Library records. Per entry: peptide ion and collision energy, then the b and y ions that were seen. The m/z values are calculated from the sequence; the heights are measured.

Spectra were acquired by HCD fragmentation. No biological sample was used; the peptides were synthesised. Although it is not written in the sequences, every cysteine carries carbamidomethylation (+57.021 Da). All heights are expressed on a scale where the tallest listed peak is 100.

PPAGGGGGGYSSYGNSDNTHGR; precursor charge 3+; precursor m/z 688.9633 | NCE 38
<pre>
175.119=13 <y1>
185.103=4 <y3++>
195.113=5 <b2>
232.140=46 <y2>
235.627=3 <y4++>
266.150=11 <b3>
292.649=7 <y5++>
323.171=7 <b4>
350.162=2 <y6++>
369.199=30 <y3>
380.193=7 <b5>
393.678=10 <y7++>
437.214=7 <b6>
450.700=6 <y8++>
470.247=24 <y4>
479.210=10 <y9++>
494.236=9 <b7>
551.257=18 <b8>
560.742=8 <y10++>
584.290=61 <y5>
604.258=3 <y11++>
608.279=93 <b9>
699.317=31 <y6>
771.342=41 <b10>
786.349=41 <y7>
858.374=18 <b11>
900.392=35 <y8>
945.406=25 <b12>
957.413=100 <y9>
1120.477=26 <y10>
1207.509=13 <y11>
1294.541=8 <y12>
</pre>

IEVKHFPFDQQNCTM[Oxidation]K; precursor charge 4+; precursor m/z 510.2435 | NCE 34
<pre>
147.113=45 <y1>
243.134=94 <b2>
278.117=7 <y4++>
294.148=39 <y2>
342.202=11 <b3>
371.862=7 <b9+++>
377.716=6 <b6++>
395.196=48 <y3>
414.549=9 <b10+++>
426.242=10 <b7++>
499.777=20 <b8++>
555.227=54 <y4>
557.290=100 <b9++>
607.356=13 <b5>
621.319=37 <b10++>
669.269=40 <y5>
685.349=15 <b11++>
716.305=10 <y11++>
754.425=45 <b6>
851.477=5 <b7>
998.546=8 <b8>
1113.573=6 <b9>
</pre>

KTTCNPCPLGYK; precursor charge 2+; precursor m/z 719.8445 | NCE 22
<pre>
147.113=32 <y1>
230.150=25 <b2>
367.198=34 <y3>
577.334=28 <y5>
605.271=25 <b5>
605.273=25 <y10++>
646.792=27 <b11++>
655.797=87 <y11++>
702.324=75 <b6>
834.418=83 <y7>
862.355=38 <b7>
948.461=25 <y8>
1072.491=27 <b9>
1209.539=36 <y10>
1292.576=30 <b11>
1310.587=100 <y11>
</pre>

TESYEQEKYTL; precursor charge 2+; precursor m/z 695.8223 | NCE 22
<pre>
132.102=16 <y1>
231.098=100 <b2>
233.150=77 <y2>
318.130=28 <b3>
396.213=13 <y3>
455.729=1 <y7++>
481.193=7 <b4>
498.219=4 <b8++>
524.308=20 <y4>
537.261=2 <y8++>
579.751=25 <b9++>
580.777=14 <y9++>
610.235=15 <b5>
630.275=98 <b10++>
645.298=4 <y10++>
653.350=21 <y5>
738.294=9 <b6>
781.409=26 <y6>
867.337=15 <b7>
910.452=30 <y7>
995.432=20 <b8>
1073.515=20 <y8>
1158.495=57 <b9>
1160.547=83 <y9>
1259.543=16 <b10>
1289.590=1 <y10>
</pre>